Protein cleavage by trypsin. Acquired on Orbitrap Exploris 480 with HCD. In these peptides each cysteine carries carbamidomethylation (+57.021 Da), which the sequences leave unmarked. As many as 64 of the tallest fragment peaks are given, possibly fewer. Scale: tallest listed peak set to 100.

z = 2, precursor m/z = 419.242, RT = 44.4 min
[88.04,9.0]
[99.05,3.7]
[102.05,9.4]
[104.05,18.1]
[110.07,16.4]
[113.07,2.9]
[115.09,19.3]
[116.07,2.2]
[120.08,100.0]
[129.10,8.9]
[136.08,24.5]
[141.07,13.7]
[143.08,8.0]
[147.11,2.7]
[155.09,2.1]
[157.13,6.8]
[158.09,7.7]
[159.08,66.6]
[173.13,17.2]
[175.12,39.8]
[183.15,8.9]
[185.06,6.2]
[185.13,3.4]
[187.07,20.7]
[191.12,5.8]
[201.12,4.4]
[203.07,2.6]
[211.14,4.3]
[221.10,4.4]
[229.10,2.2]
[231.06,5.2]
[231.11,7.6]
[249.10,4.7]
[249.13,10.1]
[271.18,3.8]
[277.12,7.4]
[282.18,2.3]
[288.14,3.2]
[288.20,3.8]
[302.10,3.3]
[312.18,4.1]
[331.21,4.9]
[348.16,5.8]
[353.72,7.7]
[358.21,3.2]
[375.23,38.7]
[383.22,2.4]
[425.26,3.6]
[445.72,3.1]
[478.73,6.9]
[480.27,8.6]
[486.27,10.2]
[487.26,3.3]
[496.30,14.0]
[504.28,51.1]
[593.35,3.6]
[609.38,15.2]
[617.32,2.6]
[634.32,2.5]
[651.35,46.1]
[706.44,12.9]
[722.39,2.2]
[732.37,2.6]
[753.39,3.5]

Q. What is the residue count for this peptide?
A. Length: 7 residues.

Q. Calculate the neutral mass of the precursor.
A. (m/z − 1.00728) × 2 = 836.469 Da.

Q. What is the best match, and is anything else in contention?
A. MPLALHR (high, 99%)

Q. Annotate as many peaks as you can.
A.
mz,ion
104.05,imm M
110.07,imm H
158.09,y1-NH3
175.12,y1
229.10,b2
312.18,y2
353.72,y6(2+)
425.26,y3
496.30,y4
609.38,y5
706.44,y6

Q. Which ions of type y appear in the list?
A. y1, y2, y3, y4, y5 and y6.

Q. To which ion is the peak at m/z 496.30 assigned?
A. m/z 496.30 is assigned as y4, that is, the last 4 residues (ALHR), charge 1+.

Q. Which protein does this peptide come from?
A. Deoxygenase (Rmet_3627, Q1LH77), residues 219 to 225.

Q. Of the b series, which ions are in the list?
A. b2.